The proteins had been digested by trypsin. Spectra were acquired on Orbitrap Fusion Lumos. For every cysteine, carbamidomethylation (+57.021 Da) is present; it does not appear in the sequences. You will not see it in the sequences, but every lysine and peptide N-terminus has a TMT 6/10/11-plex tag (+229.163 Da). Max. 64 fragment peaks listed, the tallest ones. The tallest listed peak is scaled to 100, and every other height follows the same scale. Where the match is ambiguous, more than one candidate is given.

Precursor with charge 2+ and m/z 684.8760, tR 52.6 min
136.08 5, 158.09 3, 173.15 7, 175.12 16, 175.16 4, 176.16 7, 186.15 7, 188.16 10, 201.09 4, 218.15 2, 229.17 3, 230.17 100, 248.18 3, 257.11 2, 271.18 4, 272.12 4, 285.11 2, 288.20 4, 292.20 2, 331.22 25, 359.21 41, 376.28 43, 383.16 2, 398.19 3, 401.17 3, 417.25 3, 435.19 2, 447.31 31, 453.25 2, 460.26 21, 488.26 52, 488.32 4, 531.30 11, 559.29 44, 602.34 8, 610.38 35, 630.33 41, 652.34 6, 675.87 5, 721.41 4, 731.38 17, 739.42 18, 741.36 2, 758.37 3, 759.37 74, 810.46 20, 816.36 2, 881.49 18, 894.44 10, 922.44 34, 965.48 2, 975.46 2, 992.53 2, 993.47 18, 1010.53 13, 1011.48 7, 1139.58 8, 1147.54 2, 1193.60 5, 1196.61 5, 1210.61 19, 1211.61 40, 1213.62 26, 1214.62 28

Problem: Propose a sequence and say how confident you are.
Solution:
#1 EEAAEYAK (0.99)

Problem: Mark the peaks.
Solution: 376.28 y1 | 447.31 y2 | 610.38 y3 | 739.42 y4 | 810.46 y5 | 881.49 y6 | 1010.53 y7 | 359.21 b1 | 488.26 b2 | 559.29 b3 | 630.33 b4 | 759.37 b5 | 922.44 b6 | 993.47 b7 | 721.41 y4-H2O | 992.53 y7-H2O | 741.36 b5-H2O | 975.46 b7-H2O | 331.22 a1 | 460.26 a2 | 531.30 a3 | 602.34 a4 | 731.38 a5 | 894.44 a6 | 965.48 a7 | 675.87 precursor-H2O++ | 201.09 EA internal | 272.12 EAA internal | 401.17 EAAE internal | 435.19 AAEY internal | 136.08 imm(Y) | 230.17 tag ion